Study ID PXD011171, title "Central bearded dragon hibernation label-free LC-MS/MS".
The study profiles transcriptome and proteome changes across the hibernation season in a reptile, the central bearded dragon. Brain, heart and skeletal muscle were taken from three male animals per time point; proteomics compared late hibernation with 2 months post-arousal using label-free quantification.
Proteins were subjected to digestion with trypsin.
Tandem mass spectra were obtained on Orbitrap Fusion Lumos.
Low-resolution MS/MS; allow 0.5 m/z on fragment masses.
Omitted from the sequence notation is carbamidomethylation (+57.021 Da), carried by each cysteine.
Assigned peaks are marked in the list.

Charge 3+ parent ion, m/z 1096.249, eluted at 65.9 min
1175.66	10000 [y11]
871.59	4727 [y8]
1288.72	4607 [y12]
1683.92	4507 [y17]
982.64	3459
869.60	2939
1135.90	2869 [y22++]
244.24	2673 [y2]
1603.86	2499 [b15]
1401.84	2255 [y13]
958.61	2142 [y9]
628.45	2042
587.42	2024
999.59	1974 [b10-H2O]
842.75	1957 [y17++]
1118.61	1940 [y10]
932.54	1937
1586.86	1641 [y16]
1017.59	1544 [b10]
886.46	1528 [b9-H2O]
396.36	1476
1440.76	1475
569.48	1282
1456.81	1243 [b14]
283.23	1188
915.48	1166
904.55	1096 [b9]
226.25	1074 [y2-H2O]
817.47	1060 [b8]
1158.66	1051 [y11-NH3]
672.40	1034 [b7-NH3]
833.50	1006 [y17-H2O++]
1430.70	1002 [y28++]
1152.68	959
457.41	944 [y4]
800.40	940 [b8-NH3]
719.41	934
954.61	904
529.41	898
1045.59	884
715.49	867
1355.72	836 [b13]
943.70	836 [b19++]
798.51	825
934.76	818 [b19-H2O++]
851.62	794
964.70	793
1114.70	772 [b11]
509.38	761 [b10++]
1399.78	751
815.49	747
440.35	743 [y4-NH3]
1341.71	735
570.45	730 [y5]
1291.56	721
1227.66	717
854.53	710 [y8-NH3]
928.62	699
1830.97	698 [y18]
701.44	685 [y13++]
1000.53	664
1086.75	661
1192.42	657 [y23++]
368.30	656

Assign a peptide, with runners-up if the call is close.
1. ALNEGGFQSIPKLTFPGGALIGCSPGFINVPK: 0.99

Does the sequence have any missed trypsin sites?
Missed cleavage count: 1; located after K12.

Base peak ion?
m/z: 1175.66 | Ion: y11 | Description: the last 11 residues (GCSPGFINVPK), charge 1+

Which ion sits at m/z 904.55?
m/z 904.55 is labelled b9, which refers to the first 9 residues (ALNEGGFQS), charge 1+.